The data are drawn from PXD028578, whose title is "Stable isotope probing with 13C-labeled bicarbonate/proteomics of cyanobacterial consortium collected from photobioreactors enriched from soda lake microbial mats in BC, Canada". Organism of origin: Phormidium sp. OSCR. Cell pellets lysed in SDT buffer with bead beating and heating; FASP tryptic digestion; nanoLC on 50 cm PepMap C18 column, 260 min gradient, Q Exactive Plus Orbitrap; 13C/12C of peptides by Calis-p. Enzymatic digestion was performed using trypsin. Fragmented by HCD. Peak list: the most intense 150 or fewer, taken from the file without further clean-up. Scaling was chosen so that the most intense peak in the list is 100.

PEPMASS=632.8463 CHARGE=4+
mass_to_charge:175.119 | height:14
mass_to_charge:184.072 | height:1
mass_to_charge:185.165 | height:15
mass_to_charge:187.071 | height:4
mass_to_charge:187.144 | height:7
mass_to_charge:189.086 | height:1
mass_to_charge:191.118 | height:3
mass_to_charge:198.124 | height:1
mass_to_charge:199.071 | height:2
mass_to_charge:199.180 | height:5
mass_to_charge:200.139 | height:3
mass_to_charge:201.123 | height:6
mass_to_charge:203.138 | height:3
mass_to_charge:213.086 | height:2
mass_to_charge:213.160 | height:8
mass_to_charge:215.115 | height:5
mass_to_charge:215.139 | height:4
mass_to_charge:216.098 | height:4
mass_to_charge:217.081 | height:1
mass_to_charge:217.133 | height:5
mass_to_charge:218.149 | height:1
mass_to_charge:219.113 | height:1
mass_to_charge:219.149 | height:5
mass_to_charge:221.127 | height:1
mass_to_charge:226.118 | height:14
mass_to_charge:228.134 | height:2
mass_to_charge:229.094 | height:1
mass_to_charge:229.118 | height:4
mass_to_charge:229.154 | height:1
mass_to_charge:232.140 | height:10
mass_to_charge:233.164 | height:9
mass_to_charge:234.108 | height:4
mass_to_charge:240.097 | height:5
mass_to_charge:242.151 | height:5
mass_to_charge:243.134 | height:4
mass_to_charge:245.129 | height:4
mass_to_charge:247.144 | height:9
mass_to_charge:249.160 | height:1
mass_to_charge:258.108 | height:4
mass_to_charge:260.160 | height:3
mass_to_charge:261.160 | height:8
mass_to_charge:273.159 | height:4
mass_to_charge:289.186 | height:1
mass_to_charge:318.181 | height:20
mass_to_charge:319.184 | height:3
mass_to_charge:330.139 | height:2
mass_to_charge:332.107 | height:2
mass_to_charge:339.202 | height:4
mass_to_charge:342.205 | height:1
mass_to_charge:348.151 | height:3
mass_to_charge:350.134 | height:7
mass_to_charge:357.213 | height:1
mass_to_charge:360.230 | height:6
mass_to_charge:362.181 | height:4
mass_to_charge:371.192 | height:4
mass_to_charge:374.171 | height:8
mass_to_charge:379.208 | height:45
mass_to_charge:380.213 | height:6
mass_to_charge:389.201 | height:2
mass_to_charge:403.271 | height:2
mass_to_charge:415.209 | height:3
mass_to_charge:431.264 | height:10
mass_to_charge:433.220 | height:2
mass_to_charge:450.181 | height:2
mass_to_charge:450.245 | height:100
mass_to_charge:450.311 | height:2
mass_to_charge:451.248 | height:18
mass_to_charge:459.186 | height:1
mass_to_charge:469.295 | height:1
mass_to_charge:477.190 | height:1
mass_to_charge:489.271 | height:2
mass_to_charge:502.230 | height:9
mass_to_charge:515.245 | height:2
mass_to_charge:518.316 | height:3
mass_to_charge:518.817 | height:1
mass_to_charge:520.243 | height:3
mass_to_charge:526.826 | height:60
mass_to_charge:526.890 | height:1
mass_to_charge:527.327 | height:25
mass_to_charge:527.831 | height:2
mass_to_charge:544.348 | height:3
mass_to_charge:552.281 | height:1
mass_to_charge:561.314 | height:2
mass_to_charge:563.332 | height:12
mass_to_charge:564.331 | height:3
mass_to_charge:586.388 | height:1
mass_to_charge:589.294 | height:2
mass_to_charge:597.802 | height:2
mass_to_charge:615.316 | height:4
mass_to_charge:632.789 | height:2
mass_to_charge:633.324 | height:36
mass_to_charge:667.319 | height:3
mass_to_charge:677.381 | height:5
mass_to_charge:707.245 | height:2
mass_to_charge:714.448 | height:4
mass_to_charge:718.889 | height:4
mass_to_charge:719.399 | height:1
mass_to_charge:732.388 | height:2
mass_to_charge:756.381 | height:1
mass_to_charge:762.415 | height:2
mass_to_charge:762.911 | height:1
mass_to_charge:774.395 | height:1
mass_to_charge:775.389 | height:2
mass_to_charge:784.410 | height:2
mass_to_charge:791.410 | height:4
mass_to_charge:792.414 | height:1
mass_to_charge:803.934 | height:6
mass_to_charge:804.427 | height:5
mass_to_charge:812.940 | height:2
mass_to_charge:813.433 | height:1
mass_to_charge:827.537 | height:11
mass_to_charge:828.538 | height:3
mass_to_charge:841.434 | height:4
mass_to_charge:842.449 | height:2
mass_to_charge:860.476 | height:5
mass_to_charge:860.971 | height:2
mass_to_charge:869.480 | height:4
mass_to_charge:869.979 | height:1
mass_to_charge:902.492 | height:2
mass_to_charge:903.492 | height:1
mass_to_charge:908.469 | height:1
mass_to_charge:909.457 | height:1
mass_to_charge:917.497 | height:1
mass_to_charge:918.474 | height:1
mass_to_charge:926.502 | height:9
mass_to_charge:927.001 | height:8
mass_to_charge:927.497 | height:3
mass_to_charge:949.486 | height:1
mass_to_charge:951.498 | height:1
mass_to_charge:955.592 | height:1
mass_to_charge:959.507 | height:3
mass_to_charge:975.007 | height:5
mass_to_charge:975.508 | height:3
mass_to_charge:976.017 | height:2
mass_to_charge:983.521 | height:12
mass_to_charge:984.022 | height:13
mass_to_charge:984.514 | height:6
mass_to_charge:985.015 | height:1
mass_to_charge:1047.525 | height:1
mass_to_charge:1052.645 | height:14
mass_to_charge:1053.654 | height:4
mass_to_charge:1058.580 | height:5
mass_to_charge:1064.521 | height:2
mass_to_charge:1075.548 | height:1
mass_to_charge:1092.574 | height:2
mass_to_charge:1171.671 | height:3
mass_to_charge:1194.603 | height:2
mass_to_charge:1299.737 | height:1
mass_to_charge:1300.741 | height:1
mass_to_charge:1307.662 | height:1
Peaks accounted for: {"175.119": "y1+ +R", "232.140": "y2+ +G", "379.208": "y3+ +F", "450.245": "y4+ +A", "563.332": "y5+ +L", "677.381": "y6+ +N", "791.410": "y7+ +N", "1092.574": "y10+ +STI", "615.316": "y11++ +H", "318.181": "b3+ +GLF", "431.264": "b4+ +L", "544.348": "b5+ +I", "902.492": "b8+ +DKD", "959.507": "b9+ +G", "1058.580": "b10+ +V", "1171.671": "b11+ +I", "1299.737": "b12+ +Q", "718.889": "b13++ +H", "762.415": "b14++ +S", "812.940": "b15++ +T", "869.480": "b16++ +I", "926.502": "b17++ +N", "983.521": "b18++ +N", "215.115": "y2-NH3+", "362.181": "y3-NH3+", "433.220": "y4-NH3+", "774.395": "y7-NH3+", "1075.548": "y10-NH3+", "803.934": "b15-H2O++", "860.476": "b16-H2O++", "917.497": "b17-H2O++", "975.007": "b18-NH3++", "403.271": "a4+", "185.165": "VI-CO internal", "187.144": "TI-CO internal", "189.086": "ST internal", "191.118": "AF-CO internal", "200.139": "IN-CO internal", "201.123": "ID-CO internal", "213.160": "VI internal", "215.139": "TI internal", "219.113": "AF internal", "228.134": "IN internal", "229.094": "NN internal", "229.118": "ID internal", "233.164": "LF-CO internal", "242.151": "IQ internal", "261.160": "LF internal", "342.205": "LID internal", "357.213": "IDK internal", "489.271": "FLID internal", "319.184": "b3+ 13C", "380.213": "y3+ 13C", "451.248": "y4+ 13C", "564.331": "y5+ 13C", "762.911": "b14++ 13C", "792.414": "y7+ 13C", "860.971": "b16-H2O++ 13C", "869.979": "b16++ 13C", "903.492": "b8+ 13C", "927.001": "b17++ 13C", "927.497": "b17++ 13C2", "975.508": "b18-NH3++ 13C", "976.017": "b18-NH3++ 13C2", "984.022": "b18++ 13C", "1300.741": "b12+ 13C"}
Potential peptides:
  GLFLIDKDGVIQHSTINNLAFGR: 99%
PTMs: none | Molecular formula: C114H182N32O33 | Calculated monoisotopic mass: 2527.3547 Da | Mass error: +0.5 ppm | Backbone bonds with an ion: 18 of 22 | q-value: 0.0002 | Order not fixed by the main ion series: G1-F3, D6-D8